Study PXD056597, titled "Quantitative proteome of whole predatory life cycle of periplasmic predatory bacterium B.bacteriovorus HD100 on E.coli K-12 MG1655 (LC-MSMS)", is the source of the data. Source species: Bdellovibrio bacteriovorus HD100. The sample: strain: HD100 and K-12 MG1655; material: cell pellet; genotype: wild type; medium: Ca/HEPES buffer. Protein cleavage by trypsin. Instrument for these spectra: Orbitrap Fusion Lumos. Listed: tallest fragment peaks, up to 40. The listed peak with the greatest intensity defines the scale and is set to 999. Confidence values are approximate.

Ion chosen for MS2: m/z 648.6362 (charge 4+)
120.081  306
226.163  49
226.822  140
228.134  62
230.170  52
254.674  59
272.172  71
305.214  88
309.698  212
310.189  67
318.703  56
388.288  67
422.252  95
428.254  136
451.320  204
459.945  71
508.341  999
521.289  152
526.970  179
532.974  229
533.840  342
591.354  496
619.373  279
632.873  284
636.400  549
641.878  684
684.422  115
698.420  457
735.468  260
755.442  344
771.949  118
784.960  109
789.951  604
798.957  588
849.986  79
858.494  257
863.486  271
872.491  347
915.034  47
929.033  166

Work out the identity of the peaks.
- 451.320: y1 +K(tmtpro)
- 226.163: y1++
- 508.341: y2 +G
- 254.674: y2++
- 636.400: y3 +Q
- 318.703: y3++
- 735.468: y4 +V
- 521.289: b2 +(tmtpro)-SE
- 533.840: b4++ +IK(tmtpro)
- 591.354: b5++ +D
- 641.878: b6++ +T
- 698.420: b7++ +I
- 755.442: b8++ +N
- 798.957: b9++ +S
- 872.491: b10++ +F
- 929.033: b11++ +L
- 619.373: y3-NH3
- 310.189: y3-NH3++
- 632.873: b6-H2O++
- 789.951: b9-H2O++
- 863.486: b10-H2O++
- 228.134: internal IN
- 120.081: F immonium
- 305.214: cleaved tag

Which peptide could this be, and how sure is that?
(tmtpro)-SEIK(tmtpro)DTINSFLVQGK(tmtpro)
Estimated confidence: 99%

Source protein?
Flagellar protein FliL (B9G79_02800, A0A1Z3ND25), residues 156 to 170.